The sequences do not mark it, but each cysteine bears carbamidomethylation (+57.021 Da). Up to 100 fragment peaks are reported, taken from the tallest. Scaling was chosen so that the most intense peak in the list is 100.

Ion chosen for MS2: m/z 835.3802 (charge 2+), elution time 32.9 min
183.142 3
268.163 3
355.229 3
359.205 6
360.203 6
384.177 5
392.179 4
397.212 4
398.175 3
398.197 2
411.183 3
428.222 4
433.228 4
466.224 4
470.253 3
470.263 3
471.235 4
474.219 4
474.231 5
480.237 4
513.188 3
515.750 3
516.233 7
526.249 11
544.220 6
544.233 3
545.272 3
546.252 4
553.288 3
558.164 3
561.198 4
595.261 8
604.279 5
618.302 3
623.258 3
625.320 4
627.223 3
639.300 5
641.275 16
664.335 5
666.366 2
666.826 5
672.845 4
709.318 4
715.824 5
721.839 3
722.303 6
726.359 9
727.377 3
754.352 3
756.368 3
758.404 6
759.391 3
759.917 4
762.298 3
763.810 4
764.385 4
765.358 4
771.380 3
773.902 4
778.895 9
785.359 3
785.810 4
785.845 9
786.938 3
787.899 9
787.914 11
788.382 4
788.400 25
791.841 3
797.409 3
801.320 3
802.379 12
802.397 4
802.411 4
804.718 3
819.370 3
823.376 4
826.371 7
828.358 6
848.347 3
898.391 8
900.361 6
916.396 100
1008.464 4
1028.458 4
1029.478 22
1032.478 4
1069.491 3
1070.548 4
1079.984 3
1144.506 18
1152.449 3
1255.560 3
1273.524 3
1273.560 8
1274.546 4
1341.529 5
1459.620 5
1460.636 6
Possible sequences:
1) PLGEEDLPSEEDSPR (almost certain)
Formula: C69H108N18O30 | Calculated mass: 1668.7479 Da | Mass error: -1.2 ppm | Matched intensity: 38% | Backbone bonds with an ion: 8 of 14 | Protein's organism: Homo sapiens | Precursor neutral mass: 1668.746 Da
Peak assignments:
m/z 359.205: y3
m/z 474.231: y4
m/z 916.396: y8
m/z 1029.478: y9
m/z 1144.506: y10
m/z 1273.560: y11
m/z 1459.620: y13
m/z 268.163: b3
m/z 397.212: b4
m/z 526.249: b5
m/z 641.275: b6
m/z 754.352: b7
m/z 898.391: y8-H2O
m/z 1255.560: y11-H2O
m/z 623.258: b6-H2O
m/z 726.359: a7
m/z 826.371: p-H2O 2+

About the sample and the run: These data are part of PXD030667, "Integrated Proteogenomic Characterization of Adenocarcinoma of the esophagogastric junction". In terms of species, the sample is from Homo sapiens. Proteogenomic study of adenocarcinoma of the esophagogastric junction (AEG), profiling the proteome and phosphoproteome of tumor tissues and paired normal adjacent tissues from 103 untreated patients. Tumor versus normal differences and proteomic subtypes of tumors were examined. Protein cleavage by trypsin. Source instrument: autoflex.